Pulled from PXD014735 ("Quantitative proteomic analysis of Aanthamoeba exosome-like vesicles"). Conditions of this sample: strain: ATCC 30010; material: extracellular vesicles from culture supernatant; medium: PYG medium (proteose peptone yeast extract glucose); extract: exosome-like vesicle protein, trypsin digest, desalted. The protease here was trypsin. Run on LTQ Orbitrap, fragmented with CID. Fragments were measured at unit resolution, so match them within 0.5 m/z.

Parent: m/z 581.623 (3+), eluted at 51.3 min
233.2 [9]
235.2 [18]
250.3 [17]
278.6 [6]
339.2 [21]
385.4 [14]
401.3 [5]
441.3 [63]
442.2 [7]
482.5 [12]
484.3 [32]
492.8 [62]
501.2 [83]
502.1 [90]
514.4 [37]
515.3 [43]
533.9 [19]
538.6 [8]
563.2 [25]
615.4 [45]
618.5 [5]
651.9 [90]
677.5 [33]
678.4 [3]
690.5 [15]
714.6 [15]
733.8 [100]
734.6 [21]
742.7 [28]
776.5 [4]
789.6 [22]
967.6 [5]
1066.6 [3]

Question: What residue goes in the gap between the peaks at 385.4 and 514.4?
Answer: Delta = 129.0; match: glutamate (E) (residue mass 129.0).

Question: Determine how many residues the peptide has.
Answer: It has 14 residues.

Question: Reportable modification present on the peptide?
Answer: Negative.

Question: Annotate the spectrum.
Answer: 385.4 y3 | 514.4 y4 | 677.5 y5 | 339.2 y5^2+ | 776.5 y6 | 501.2 y8^2+ | 651.9 y11^2+ | 733.8 y12^2+ | 441.3 b3 | 967.6 b8 | 484.3 b8^2+ | 1066.6 b9 | 533.9 b9^2+ | 615.4 b10^2+ | 250.3 a2 | 442.2 b3 13C | 678.4 y5 13C

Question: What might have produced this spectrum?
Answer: NYYPGFPQVYEPLR, confident, 99%

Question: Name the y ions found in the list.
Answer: y3, y4, y5, y6, y8, y11 and y12.

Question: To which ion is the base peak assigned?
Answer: The m/z 733.8 peak is y12^2+, meaning the last 12 residues (YPGFPQVYEPLR), charge 2+.

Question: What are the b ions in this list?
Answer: b3, b8, b9 and b10.

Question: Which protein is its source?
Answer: Inosineuridine preferring nucleoside hydrolase family protein (ACA1_101060, L8GG65), residues 122 to 135.